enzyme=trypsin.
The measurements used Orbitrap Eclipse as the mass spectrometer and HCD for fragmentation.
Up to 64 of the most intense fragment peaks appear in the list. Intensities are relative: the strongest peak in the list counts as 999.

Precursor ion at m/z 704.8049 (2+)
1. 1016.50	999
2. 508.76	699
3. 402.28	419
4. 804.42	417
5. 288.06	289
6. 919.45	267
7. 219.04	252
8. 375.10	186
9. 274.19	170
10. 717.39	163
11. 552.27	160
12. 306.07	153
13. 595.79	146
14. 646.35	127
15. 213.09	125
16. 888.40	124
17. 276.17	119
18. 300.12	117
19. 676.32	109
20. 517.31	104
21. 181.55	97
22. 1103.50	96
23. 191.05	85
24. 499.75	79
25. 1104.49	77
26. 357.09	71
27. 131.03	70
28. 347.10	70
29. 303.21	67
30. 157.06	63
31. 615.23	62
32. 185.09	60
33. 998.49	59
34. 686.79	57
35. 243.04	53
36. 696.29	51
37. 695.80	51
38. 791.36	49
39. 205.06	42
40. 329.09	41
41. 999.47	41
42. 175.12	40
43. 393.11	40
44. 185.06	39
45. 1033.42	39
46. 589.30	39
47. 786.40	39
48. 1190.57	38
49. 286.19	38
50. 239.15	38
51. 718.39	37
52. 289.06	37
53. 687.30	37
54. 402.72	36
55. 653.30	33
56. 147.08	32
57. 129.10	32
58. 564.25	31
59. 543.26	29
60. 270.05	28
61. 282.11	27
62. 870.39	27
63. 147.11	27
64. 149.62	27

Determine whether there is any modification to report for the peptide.
None to report.

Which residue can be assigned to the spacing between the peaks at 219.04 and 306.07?
The difference is 87.03, which corresponds to serine (S), residue mass 87.03.

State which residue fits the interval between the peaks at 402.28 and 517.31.
The gap is 115.03, which matches aspartate (D), residue mass 115.03.

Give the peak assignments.
y1 +K 147.11
y2 +R 303.21
y3 +V 402.28
y4 +D 517.31
y5 +E 646.35
y6 +A 717.39
y7 +S 804.42
y7(2+) 402.72
y8 +D 919.45
y9 +P 1016.50
y9(2+) 508.76
y10(2+) +S 552.27
y11 +S 1190.57
y11(2+) 595.79
y12(2+) +D 653.30
b2 +CD 219.04
b3 +S 306.07
b4 +S 393.11
y1-H2O 129.10
y2-NH3 286.19
y7-H2O 786.40
y9-H2O 998.49
y9-NH3 999.47
y9-H2O(2+) 499.75
y10-H2O(2+) 543.26
b3-H2O 288.06
b4-H2O 375.10
a2 191.05
prec-H2O(2+) 695.80
prec-NH3(2+) 696.29
int SP 185.09
int PD 213.09
int SPD-H2O 282.11
int SPD 300.12
int PDSAED 615.23

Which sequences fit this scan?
{"CDSSPDSAEDVRK": "99%"}

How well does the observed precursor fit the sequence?
Compared with the calculated m/z (704.8041), the error amounts to +1.2 ppm.